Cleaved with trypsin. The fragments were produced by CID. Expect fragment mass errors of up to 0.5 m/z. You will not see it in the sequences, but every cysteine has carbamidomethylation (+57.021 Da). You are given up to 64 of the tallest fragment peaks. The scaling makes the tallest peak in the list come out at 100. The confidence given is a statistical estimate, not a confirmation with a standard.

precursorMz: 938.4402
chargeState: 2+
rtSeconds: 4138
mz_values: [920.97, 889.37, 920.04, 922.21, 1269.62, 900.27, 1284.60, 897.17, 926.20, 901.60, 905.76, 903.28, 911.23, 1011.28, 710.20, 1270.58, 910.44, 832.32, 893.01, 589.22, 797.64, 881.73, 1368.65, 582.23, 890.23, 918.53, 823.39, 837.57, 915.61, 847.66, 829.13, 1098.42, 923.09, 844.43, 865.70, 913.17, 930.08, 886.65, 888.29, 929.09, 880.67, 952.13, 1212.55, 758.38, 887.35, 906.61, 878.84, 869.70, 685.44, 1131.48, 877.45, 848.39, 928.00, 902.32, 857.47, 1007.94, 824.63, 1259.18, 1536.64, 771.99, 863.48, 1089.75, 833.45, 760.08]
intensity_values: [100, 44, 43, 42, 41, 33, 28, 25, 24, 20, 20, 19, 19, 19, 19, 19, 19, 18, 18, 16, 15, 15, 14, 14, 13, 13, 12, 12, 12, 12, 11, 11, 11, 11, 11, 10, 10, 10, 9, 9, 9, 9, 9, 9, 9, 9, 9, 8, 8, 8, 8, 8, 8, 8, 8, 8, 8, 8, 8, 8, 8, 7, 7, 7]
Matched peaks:
582.23  y4
710.20  y5
823.39  y6
910.44  y7
1098.42  y9
1212.55  y10
1269.62  y11
1368.65  y12
758.38  y13(2+)
837.57  y15(2+)
589.22  b6-H2O
848.39  b9-NH3
1536.64  b15-H2O
1270.58  y11 iso1
Sequence: MAGTFVGNSTSIQEMFR
Assignment confidence: confident, 99%
Alternative assignments: -
Calculated mass: 1874.8655 Da; Bonds covered: 10 of 16; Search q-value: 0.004; Order not shown by the fragments: M1-A2, G3-T4, S9-T10, E14-R17